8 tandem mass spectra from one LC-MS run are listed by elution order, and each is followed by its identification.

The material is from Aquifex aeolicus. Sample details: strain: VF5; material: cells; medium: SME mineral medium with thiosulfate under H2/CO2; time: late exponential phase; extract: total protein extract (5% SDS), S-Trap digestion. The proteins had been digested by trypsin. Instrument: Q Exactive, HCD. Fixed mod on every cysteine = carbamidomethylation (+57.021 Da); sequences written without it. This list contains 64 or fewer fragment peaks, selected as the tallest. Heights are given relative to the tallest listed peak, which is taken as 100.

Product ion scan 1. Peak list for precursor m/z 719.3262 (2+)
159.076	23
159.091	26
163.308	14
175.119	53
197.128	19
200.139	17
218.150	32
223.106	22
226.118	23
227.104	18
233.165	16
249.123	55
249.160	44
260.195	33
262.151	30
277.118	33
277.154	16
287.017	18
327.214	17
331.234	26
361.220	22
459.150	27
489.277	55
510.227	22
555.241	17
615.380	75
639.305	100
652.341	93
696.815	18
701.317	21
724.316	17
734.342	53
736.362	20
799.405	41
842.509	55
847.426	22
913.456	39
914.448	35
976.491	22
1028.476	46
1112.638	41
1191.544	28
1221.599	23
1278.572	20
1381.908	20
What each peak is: 175.119 is y1, 262.151 is y2, 361.220 is y3, 489.277 is y5, 652.341 is y6, 799.405 is y7, 913.456 is y8, 1028.476 is y9, 1191.544 is y10, 1278.572 is y11, 159.076 is b2
Putative peptide: ASSYDNFYGAVSR picked at isotope +1 (0.99)
Molecular formula: C63H89N17O22; Source protein: Transglycosylase SLT domain-containing protein (aq_1796, O67665); Measured neutral mass: 1436.638 Da (M+1 peak); Residues whose order the peaks leave open: A1-S2, G9-A10

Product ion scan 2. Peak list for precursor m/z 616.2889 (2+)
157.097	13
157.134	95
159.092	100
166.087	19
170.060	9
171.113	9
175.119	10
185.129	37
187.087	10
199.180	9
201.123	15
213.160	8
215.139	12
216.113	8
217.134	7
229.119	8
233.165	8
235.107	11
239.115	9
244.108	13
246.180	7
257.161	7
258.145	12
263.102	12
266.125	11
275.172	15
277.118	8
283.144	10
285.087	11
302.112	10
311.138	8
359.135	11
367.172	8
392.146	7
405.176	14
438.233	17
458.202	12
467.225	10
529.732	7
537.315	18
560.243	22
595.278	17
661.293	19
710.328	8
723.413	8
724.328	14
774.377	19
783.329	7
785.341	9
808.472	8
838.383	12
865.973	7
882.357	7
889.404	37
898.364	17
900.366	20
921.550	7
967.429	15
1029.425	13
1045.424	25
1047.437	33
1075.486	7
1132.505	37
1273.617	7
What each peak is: 166.087 is y1, 560.243 is y4, 661.293 is y5, 774.377 is y6, 889.404 is y7, 1075.486 is y8, 1132.505 is y9, 157.097 is b2, 458.202 is b4, 277.118 is y2-H2O, 405.176 is y3-H2O, 529.732 is y8-NH3++, 359.135 is internal-GWD, 367.172 is internal-THQ, 467.225 is internal-DITH, 159.092 is immonium W
Putative peptide: VGWDITHQEF (0.99)
Molecular formula: C57H78N14O17; Source protein: Uncharacterized protein aq_1776 (aq_1776, O67652); Measured neutral mass: 1230.563 Da; Residues whose order the peaks leave open: H7-E9

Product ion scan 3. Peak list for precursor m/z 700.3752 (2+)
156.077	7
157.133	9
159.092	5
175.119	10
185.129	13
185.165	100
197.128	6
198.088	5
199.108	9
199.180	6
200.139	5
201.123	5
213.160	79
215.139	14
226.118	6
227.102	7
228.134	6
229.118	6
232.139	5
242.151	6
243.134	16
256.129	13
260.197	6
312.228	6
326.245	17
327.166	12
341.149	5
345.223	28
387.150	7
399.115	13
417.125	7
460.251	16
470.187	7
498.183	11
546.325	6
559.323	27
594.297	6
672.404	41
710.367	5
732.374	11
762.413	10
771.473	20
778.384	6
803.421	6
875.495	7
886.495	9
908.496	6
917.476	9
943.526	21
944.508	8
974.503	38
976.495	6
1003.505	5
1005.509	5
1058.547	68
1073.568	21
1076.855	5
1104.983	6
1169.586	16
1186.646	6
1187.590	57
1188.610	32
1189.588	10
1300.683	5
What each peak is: 175.119 is y1, 232.139 is y2, 345.223 is y3, 460.251 is y4, 559.323 is y5, 672.404 is y6, 771.473 is y7, 886.495 is y8, 943.526 is y9, 1058.547 is y10, 1187.590 is y11, 594.297 is y11++, 1300.683 is y12, 213.160 is b2, 1169.586 is y11-H2O, 185.165 is a2, 201.123 is internal-DL-CO, 215.139 is internal-LE-CO, 229.118 is internal-DL, 243.134 is internal-LE, 312.228 is internal-VIV, 387.150 is internal-N[Deamidated]GDV, 417.125 is internal-EN[Deamidated]GD
Putative peptide: VLEN[Deamidated]GDVIVDLGR (0.99)
Molecular formula: C60H102N16O22; Source protein: Transcription termination/antitermination protein NusA (nusA, O66618); Measured neutral mass: 1398.736 Da; Residues whose order the peaks leave open: none

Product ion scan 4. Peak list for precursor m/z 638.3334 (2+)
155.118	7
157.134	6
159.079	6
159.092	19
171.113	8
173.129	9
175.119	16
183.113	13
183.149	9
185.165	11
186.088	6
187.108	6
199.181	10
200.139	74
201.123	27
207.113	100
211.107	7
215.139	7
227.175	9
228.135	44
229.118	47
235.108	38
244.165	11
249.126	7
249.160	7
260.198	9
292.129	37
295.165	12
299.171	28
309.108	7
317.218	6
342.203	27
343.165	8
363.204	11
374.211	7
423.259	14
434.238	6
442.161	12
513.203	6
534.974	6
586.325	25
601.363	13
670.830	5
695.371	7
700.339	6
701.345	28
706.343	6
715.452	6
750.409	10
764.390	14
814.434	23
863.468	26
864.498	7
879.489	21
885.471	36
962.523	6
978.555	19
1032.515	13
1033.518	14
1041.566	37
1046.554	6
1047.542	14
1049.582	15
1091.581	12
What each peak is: 260.198 is y2, 423.259 is y3, 586.325 is y4, 701.345 is y5, 814.434 is y6, 885.471 is y7, 1041.566 is y9, 235.108 is b2, 292.129 is b3, 207.113 is a2, 228.135 is internal-GVA, 442.161 is internal-N[Deamidated]YY
Putative peptide: SFGVAIN[Deamidated]YYIK (0.99)
Molecular formula: C62H90N12O17; Source protein: Porin (aq_1862, O67714); Measured neutral mass: 1274.652 Da; Residues whose order the peaks leave open: S1-F2, I10-K11

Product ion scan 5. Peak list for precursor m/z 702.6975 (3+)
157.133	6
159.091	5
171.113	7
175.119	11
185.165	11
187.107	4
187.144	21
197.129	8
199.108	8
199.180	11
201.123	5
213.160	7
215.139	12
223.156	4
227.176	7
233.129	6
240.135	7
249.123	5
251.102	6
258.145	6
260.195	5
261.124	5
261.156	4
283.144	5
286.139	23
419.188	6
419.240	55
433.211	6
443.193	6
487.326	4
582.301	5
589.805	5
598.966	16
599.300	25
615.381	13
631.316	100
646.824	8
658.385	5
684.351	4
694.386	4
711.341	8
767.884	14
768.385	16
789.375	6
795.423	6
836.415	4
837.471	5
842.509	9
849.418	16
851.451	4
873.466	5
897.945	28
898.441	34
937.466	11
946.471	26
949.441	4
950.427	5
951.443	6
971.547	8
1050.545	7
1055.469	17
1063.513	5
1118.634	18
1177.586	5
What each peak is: 175.119 is y1, 582.301 is y4, 837.471 is y6, 419.240 is y6++, 589.805 is y9++, 646.824 is y10++, 711.341 is y11++, 767.884 is y12++, 849.418 is y13++, 897.945 is y14++, 598.966 is y14+++, 946.471 is y15++, 631.316 is y15+++, 215.139 is b2, 283.144 is y4-NH3++, 937.466 is y15-H2O++, 197.129 is b2-H2O, 187.144 is a2, 599.300 is y14+++ iso1, 768.385 is y12++ iso1, 898.441 is y14++ iso1
Putative peptide: TIPPYLENPEDVRPYFR (0.90)
Molecular formula: C98H144N24O28; Source protein: Pyridoxal phosphate homeostasis protein (aq_274, O66631); Measured neutral mass: 2105.071 Da; Residues whose order the peaks leave open: T1-I2, P9-D11, V12-R13, P14-F16

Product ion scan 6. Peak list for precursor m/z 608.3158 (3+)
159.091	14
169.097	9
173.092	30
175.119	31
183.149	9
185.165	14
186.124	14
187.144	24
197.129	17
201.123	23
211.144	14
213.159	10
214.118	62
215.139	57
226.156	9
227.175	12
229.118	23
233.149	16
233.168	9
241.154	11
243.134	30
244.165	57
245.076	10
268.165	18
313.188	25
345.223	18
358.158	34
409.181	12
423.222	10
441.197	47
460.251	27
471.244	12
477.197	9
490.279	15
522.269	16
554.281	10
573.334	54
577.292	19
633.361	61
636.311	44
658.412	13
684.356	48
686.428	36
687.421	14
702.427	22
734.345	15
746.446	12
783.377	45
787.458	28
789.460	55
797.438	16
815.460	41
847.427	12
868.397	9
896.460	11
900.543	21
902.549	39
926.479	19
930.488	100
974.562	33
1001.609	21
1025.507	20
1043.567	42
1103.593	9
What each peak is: 244.165 is y2, 684.356 is y6, 797.438 is y7, 926.479 is y8, 409.181 is b4, 522.269 is b5, 636.311 is b6, 783.377 is b7, 896.460 is b8, 1025.507 is b9, 226.156 is y2-H2O
Putative peptide: HGVDINFLELPLDDPK picked at isotope +1 (0.99)
Molecular formula: C83H128N20O26; Source protein: DNA polymerase III subunit alpha (dnaE, O67125); Measured neutral mass: 1821.926 Da (M+1 peak); Residues whose order the peaks leave open: H1-D4, P11-D14, P15-K16

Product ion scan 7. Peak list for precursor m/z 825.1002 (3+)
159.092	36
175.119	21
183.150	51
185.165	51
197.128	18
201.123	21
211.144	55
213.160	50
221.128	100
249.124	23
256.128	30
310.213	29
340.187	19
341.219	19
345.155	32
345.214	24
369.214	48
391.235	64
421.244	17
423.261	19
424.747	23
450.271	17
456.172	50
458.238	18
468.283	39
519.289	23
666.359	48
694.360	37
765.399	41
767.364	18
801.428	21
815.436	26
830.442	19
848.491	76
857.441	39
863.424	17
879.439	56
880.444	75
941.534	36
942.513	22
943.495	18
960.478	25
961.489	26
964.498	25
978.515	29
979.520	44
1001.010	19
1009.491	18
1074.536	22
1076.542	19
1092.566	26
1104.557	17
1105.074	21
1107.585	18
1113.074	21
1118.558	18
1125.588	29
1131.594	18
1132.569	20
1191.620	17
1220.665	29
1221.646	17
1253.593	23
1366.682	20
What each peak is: 391.235 is y3, 694.360 is y6, 765.399 is y7, 879.439 is y8, 978.515 is y9, 1125.588 is y10, 256.128 is b3, 369.214 is b4, 468.283 is b5, 961.489 is y9-NH3, 1221.646 is y11-NH3, 450.271 is b5-H2O, 341.219 is a4, 310.213 is internal-PLV, 456.172 is internal-PEND, 880.444 is y8 iso1, 979.520 is y9 iso1
Putative peptide: SAPLVPENDPTLLFVNAGM[Oxidation]VPFK picked at isotope +1 (0.90)
Molecular formula: C114H178N26O33S; Source protein: Alanine--tRNA ligase (alaS, O67323); Measured neutral mass: 2472.279 Da (M+1 peak); Residues whose order the peaks leave open: S1-P3, P6-L13, G18-V20, P21-K23

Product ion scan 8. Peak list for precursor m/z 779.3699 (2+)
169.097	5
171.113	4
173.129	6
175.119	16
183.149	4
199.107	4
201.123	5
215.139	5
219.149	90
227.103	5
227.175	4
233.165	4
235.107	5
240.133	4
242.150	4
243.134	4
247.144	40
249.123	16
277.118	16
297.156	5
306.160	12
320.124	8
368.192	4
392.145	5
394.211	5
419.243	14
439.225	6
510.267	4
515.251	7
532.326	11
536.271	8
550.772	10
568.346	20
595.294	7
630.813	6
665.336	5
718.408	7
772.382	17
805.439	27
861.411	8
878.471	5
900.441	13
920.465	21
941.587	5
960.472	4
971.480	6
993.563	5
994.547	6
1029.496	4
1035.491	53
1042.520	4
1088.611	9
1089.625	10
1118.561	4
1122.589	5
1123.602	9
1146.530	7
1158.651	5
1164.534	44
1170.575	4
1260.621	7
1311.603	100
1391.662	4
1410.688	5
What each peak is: 175.119 is y1, 306.160 is y2, 419.243 is y3, 532.326 is y4, 718.408 is y5, 805.439 is y6, 920.465 is y7, 1035.491 is y8, 1164.534 is y9, 1311.603 is y10, 247.144 is b2, 394.211 is b3, 1146.530 is y9-H2O, 219.149 is a2, 227.175 is internal-LL, 249.123 is internal-FE-CO, 277.118 is internal-FE, 392.145 is internal-FED
Putative peptide: FVFEDDSWLLMR (0.90)
Molecular formula: C73H104N16O20S; Source protein: Phosphoglucomutase/phosphomannomutase (pmu, O66791); Measured neutral mass: 1556.725 Da; Residues whose order the peaks leave open: F1-V2